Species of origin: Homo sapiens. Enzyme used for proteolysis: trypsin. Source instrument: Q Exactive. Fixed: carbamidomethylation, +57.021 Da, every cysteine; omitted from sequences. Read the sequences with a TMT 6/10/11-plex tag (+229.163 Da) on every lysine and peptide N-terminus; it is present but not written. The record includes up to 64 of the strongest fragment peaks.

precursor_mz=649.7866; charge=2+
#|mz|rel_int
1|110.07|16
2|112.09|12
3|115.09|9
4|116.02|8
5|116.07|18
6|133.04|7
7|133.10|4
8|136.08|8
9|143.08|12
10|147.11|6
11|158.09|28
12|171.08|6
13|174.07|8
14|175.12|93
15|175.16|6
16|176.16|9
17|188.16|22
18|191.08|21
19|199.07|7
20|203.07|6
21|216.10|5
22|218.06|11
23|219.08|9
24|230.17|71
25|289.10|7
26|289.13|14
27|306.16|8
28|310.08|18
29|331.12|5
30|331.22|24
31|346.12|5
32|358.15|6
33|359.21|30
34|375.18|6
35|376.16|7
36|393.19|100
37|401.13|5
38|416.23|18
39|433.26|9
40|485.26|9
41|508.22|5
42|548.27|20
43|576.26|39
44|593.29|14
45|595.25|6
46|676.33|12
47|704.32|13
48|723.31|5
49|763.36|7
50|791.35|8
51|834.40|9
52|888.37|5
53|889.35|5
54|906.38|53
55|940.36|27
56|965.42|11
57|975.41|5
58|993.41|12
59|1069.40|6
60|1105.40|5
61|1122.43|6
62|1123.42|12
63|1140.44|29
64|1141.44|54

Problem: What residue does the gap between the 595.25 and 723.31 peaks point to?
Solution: A gap of 128.06 fits glutamine (Q), residue mass 128.06.

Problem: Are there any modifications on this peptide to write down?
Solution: The answer is no.

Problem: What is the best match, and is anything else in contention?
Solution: EGCQSDSMR (high, 99%)

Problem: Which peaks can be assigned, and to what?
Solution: y1 +R at 175.12; y2 +M at 306.16; y3 +S at 393.19; y4 +D at 508.22; y5 +S at 595.25; y6 +Q at 723.31; y8 +GC at 940.36; b1 +E at 359.21; b2 +G at 416.23; b3 +C at 576.26; b4 +Q at 704.32; b5 +S at 791.35; b6 +D at 906.38; b7 +S at 993.41; y1-NH3 at 158.09; y2-NH3 at 289.13; y3-H2O at 375.18; y3-NH3 at 376.16; b6-H2O at 888.37; b6-NH3 at 889.35; b7-H2O at 975.41; a1 at 331.22; a3 at 548.27; a4 at 676.33; a5 at 763.36; a7 at 965.42; int(SM-CO) at 191.08; int(SD) at 203.07; int(QS) at 216.10; int(GC) at 218.06; int(SM) at 219.08; int(CQ) at 289.10; int(QSD) at 331.12; int(GCQ) at 346.12; R-NH3 immonium at 112.09; C(cam) immonium at 133.04; whole tag at 230.17

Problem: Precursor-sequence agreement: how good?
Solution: -0.6 ppm, based on a calculated m/z of 649.7870.

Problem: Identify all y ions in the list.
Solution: y1, y2, y3, y4, y5, y6 and y8.

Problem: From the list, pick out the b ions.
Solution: b1, b2, b3, b4, b5, b6 and b7.